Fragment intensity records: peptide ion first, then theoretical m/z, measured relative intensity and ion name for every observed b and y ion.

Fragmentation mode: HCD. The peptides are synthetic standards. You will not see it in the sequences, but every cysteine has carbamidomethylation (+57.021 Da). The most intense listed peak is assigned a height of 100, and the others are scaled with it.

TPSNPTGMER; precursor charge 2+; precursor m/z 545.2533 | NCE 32
BEGIN PEAKS
175.119:15 = y1+
199.108:19 = b2+
286.140:6 = b3+
304.162:2 = y2+
345.666:24 = y6++
400.183:15 = b4+
402.687:4 = y7++
435.202:2 = y3+
492.223:10 = y4+
494.729:35 = y9++
593.271:12 = y5+
690.324:100 = y6+
804.367:23 = y7+
891.399:44 = y8+
988.452:4 = y9+
END PEAKS

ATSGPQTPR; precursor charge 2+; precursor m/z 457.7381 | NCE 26
BEGIN PEAKS
173.092:14 = b2+
272.172:13 = y2+
299.669:80 = y5++
371.696:22 = y7++
373.219:21 = y3+
501.278:16 = y4+
598.331:24 = y5+
655.352:41 = y6+
742.384:100 = y7+
END PEAKS

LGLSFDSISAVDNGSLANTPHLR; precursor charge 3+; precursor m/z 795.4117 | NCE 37
BEGIN PEAKS
171.113:33 = b2+
175.119:31 = y1+
284.197:15 = b3+
288.203:21 = y2+
371.229:10 = b4+
425.262:11 = y3+
522.315:100 = y4+
623.362:31 = y5+
633.324:6 = b6+
737.405:73 = y6+
808.442:93 = y7+
921.526:44 = y8+
1008.559:26 = y9+
1065.580:38 = y10+
1179.623:31 = y11+
1294.650:48 = y12+
1376.669:8 = b14+
1393.718:12 = y13+
1464.755:11 = y14+
1551.787:22 = y15+
END PEAKS

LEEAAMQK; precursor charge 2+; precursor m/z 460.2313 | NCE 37
BEGIN PEAKS
147.113:25 = y1+
243.134:100 = b2+
275.171:72 = y2+
372.177:13 = b3+
406.212:83 = y3+
477.249:56 = y4+
548.286:62 = y5+
677.329:87 = y6+
806.371:52 = y7+
END PEAKS

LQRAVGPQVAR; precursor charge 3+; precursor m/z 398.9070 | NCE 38
BEGIN PEAKS
173.116:1 = y3++
175.119:100 = y1+
199.629:16 = b3++
235.148:6 = b4++
237.145:1 = y4++
242.150:12 = b2+
246.156:43 = y2+
285.672:20 = y5++
314.182:2 = y6++
345.224:84 = y3+
398.251:61 = b3+
469.288:44 = b4+
473.283:78 = y4+
475.283:2 = b9++
477.286:15 = y9++
541.315:25 = y10++
568.357:16 = b5+
570.336:28 = y5+
625.378:71 = b6+
627.357:38 = y6+
726.426:5 = y7+
797.463:10 = y8+
850.489:2 = b8+
END PEAKS

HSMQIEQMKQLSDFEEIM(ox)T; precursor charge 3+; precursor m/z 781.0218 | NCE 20
BEGIN PEAKS
120.066:6 = y1+
267.101:72 = y2+
380.185:17 = y3+
509.228:5 = y4+
557.263:4 = b9++
597.281:8 = b5+
638.270:4 = y5+
677.834:19 = b11++
721.350:13 = b12++
726.324:12 = b6+
778.863:16 = b13++
852.398:13 = b14++
854.383:8 = b7+
916.919:33 = b15++
981.440:100 = b16++
985.423:16 = b8+
1037.982:88 = b17++
1111.500:9 = b18++
1113.518:5 = b9+
END PEAKS

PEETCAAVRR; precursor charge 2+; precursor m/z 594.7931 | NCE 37
BEGIN PEAKS
175.119:100 = y1+
227.103:77 = b2+
356.145:47 = b3+
417.224:51 = y7++
481.745:71 = y8++
546.267:13 = y9++
END PEAKS

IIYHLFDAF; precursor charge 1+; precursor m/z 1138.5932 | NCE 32
BEGIN PEAKS
166.086:1 = y1+
227.175:17 = b2+
237.123:2 = y2+
352.150:2 = y3+
390.239:7 = b3+
527.298:100 = b4+
612.303:2 = y5+
640.382:48 = b5+
749.362:22 = y6+
787.450:12 = b6+
902.477:26 = b7+
912.425:7 = y7+
973.514:7 = b8+
END PEAKS

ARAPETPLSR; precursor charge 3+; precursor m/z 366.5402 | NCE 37
BEGIN PEAKS
150.095:3 = b3++
175.119:46 = y1+
188.121:1 = y3++
198.621:2 = b4++
228.146:45 = b2+
236.648:24 = y4++
262.151:48 = y2+
299.183:88 = b3+
313.666:1 = b6++
375.235:80 = y3+
396.235:3 = b4+
462.251:1 = b9++
472.288:100 = y4+
525.278:70 = b5+
573.336:4 = y5+
626.326:4 = b6+
END PEAKS

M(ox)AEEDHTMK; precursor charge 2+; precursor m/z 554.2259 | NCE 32
BEGIN PEAKS
147.113:50 = y1+
219.080:54 = b2+
278.153:22 = y2+
348.122:34 = b3+
379.201:15 = y3+
445.190:11 = y7++
480.708:21 = y8++
516.260:40 = y4+
631.287:26 = y5+
760.329:68 = y6+
889.372:100 = y7+
960.409:35 = y8+
END PEAKS

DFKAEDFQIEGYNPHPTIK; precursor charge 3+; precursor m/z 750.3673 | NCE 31
BEGIN PEAKS
147.113:33 = y1+
260.197:10 = y2+
263.103:14 = b2+
298.182:7 = y5++
346.708:24 = y6++
353.656:6 = b6++
361.245:9 = y3+
391.198:6 = b3+
403.730:9 = y7++
427.190:9 = b7++
458.297:100 = y4+
462.235:19 = b4+
485.261:4 = y8++
491.219:29 = b8++
513.772:16 = y9++
547.761:5 = b9++
578.293:13 = y10++
591.277:37 = b5+
595.356:23 = y5+
612.283:5 = b10++
634.835:7 = y11++
692.409:96 = y6+
706.304:68 = b6+
806.452:36 = y7+
829.912:4 = y14++
853.373:29 = b7+
894.434:6 = y15++
929.952:10 = y16++
969.515:18 = y8+
981.431:69 = b8+
994.000:12 = y17++
1026.537:90 = y9+
1094.515:16 = b9+
1155.579:66 = y10+
1223.558:7 = b10+
1268.663:32 = y11+
1280.579:12 = b11+
END PEAKS

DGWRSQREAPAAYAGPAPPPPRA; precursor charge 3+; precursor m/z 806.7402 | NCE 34
BEGIN PEAKS
172.108:5 = y3++
173.056:1 = b2+
220.634:2 = y4++
269.161:18 = y5++
317.687:93 = y6++
343.209:7 = y3+
359.135:2 = b3+
401.732:4 = y8++
440.262:23 = y4+
443.718:15 = b7++
508.239:23 = b8++
515.236:10 = b4+
537.314:41 = y5+
543.757:10 = b9++
602.268:3 = b5+
627.802:6 = b11++
634.367:100 = y6+
663.321:19 = b12++
705.404:14 = y7+
730.327:3 = b6+
744.853:18 = b13++
780.371:18 = b14++
802.457:41 = y8+
808.882:60 = b15++
857.408:7 = b16++
859.478:51 = y9+
892.927:62 = b17++
930.516:27 = y10+
941.453:7 = b18++
952.492:10 = y19++
989.980:7 = b19++
1038.506:4 = b20++
1093.579:10 = y11+
1164.616:5 = y12+
1332.706:4 = y14+
1403.743:3 = y15+
END PEAKS

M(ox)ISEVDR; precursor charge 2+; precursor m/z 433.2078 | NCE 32
BEGIN PEAKS
175.119:23 = y1+
261.127:8 = b2+
290.146:10 = y2+
303.148:1 = y5++
348.159:2 = b3+
389.214:15 = y3+
477.201:1 = b4+
518.257:11 = y4+
605.289:100 = y5+
718.373:11 = y6+
END PEAKS